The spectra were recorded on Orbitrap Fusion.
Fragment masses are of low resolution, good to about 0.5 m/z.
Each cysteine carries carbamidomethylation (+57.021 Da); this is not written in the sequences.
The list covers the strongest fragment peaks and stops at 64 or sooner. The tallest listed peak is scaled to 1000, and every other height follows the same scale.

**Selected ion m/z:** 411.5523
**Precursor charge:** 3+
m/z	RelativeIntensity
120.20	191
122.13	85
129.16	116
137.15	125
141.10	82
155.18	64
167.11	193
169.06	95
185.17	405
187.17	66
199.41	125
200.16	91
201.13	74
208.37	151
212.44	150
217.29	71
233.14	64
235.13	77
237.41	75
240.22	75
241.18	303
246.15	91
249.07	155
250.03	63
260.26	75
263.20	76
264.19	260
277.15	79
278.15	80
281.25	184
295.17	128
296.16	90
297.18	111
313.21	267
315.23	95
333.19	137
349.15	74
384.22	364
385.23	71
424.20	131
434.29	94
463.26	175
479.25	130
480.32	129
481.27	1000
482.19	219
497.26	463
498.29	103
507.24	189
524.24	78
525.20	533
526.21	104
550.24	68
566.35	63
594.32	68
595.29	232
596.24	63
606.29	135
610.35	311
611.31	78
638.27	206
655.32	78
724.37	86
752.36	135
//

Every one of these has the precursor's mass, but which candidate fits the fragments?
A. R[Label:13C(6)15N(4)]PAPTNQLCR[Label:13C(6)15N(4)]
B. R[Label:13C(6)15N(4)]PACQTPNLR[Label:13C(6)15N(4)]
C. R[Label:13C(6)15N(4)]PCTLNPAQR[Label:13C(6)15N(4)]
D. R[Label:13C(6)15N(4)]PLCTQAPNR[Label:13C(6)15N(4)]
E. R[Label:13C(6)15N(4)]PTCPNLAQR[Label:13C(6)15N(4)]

Answer: C

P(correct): 0.99
Assigned peaks: {"185.17": "y1 +R[Label:13C(6)15N(4)]", "313.21": "y2 +Q", "384.22": "y3 +A", "481.27": "y4 +P", "241.18": "y4(2+)", "595.29": "y5 +N", "264.19": "b2 +R[Label:13C(6)15N(4)]P", "424.20": "b3 +C", "525.20": "b4 +T", "263.20": "b4(2+)", "638.27": "b5 +L", "752.36": "b6 +N", "167.11": "y1-H2O", "295.17": "y2-H2O", "463.26": "y4-H2O", "246.15": "b2-H2O", "507.24": "b4-H2O", "497.26": "a4", "385.23": "y3 13C", "482.19": "y4 13C", "526.21": "b4 13C", "596.24": "y5 13C"}